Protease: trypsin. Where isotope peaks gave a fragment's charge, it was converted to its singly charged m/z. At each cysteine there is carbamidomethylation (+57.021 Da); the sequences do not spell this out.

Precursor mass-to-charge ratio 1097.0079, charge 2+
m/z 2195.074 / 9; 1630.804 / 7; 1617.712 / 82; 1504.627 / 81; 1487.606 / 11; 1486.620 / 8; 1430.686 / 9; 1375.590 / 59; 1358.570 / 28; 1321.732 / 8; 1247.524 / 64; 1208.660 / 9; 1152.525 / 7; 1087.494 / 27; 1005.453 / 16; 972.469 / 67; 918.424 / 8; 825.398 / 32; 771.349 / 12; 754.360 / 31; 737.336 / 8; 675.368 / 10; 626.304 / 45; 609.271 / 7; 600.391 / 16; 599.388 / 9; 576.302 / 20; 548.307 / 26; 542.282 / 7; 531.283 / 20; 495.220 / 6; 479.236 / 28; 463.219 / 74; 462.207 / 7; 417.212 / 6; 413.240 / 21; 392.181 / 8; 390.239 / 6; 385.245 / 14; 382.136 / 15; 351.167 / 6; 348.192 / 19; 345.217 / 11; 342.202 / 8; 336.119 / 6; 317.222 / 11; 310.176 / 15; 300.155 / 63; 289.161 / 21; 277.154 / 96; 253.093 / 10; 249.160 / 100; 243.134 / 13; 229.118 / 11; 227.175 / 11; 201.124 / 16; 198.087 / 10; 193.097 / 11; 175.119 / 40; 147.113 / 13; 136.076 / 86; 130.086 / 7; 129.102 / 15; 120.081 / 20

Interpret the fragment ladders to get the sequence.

A precursor at m/z 1097.0079 with charge 2+ means a neutral mass of 2192.001 Da.

In the y series, reading runs from the C-terminus and begins at water plus a proton (19.018):
y1 175.119: +156.101 = R
y2 289.161: +114.042 = N
y3 479.236: +190.075 = W(+3.99)
y4 626.304: +147.068 = F
y5 754.360: +128.056 = Q
y6 825.398: +71.038 = A
y7 972.469: +147.071 = F
y8 1087.494: +115.025 = D
y9 1247.524: +160.030 = C(+57.02)
y10 1375.590: +128.066 = Q
y11 1504.627: +129.037 = E
y12 1617.712: +113.085 = L/I
From the last y ion to the intact peptide (MH+): 575.30 = a gap of unknown composition

b ions: N-terminus first, starting mass one proton (1.007):
b2 277.154: +276.147 = a gap that could be L/I + Y
b3 348.192: +71.038 = A
b4 463.219: +115.027 = D
b5 576.302: +113.083 = L/I

These steps get as far as (276.147 Da)ADLLEQCDFAQFW(+3.99)NR, leaving the gaps open. Any L could be I.

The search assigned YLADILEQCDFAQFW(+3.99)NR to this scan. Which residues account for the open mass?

The gap of 276.147 is YL, calculated 276.147.
The peptide's calculated mass is 2192.000 Da.

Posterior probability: 0.90
Fragment ions:
imm F: 120.081
imm Y: 136.076
y1: 175.119
internal DI-CO: 201.124
internal IL: 227.175
internal DI: 229.118
internal LE: 243.134
a2: 249.160
b2: 277.154
y2: 289.161
internal LAD: 300.155
internal DIL: 342.202
b3: 348.192
internal LADI: 413.240
y3-NH3: 462.207
b4: 463.219
y3: 479.236
a5: 548.307
b5: 576.302
y4: 626.304
y5-NH3: 737.336
y5: 754.360
y6: 825.398
y7: 972.469
y8: 1087.494
y9: 1247.524
y10: 1375.590
y11-H2O: 1486.620
y11-NH3: 1487.606
y11: 1504.627
y12: 1617.712